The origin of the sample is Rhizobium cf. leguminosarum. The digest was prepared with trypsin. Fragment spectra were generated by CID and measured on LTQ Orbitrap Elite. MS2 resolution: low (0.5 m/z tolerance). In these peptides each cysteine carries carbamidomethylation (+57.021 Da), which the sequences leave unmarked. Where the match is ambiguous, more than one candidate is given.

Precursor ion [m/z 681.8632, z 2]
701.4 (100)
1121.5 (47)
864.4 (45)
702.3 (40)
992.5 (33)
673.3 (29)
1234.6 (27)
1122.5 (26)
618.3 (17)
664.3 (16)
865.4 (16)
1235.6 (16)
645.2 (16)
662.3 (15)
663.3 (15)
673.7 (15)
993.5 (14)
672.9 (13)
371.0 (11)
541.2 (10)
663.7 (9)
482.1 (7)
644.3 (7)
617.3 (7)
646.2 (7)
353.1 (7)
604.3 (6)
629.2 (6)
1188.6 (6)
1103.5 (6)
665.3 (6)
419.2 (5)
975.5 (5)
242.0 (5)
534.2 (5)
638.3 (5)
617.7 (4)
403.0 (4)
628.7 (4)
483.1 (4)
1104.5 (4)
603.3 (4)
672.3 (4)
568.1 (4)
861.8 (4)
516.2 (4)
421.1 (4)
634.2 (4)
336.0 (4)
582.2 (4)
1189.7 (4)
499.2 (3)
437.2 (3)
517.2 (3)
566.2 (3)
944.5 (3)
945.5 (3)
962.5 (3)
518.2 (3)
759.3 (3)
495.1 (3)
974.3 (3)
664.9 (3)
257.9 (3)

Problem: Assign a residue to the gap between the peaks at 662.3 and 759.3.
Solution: Gap 97.0: proline (P), residue mass 97.1.

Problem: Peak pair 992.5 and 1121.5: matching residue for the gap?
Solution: The residue mass of glutamate (E) is 129.0, which matches the gap of 129.0.

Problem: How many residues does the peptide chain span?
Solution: The peptide is 11 residues long.

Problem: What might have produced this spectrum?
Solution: {"KLEQYPGQLMR": "firm, 99%"}

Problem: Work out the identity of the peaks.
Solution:
y(3)	419.2
y(5)	604.3
y(6)	701.4
y(7)	864.4
y(8)	992.5
y(9)	1121.5
y(10)	1234.6
y(10)++	618.3
b(4)	499.2
b(5)	662.3
b(6)	759.3
b(8)	944.5
b(10)	1188.6
y(8)-NH3	975.5
y(9)-H2O	1103.5
b(5)-H2O	644.3
b(5)-NH3	645.2
prec-H2O++	672.9
prec-NH3++	673.7
b(5)-NH3 M+1	646.2
y(6) M+1	702.3
y(7) M+1	865.4
y(8) M+1	993.5
y(9) M+1	1122.5
b(10) M+1	1189.7
y(10) M+1	1235.6

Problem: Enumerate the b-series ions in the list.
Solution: b4, b5, b6, b8 and b10.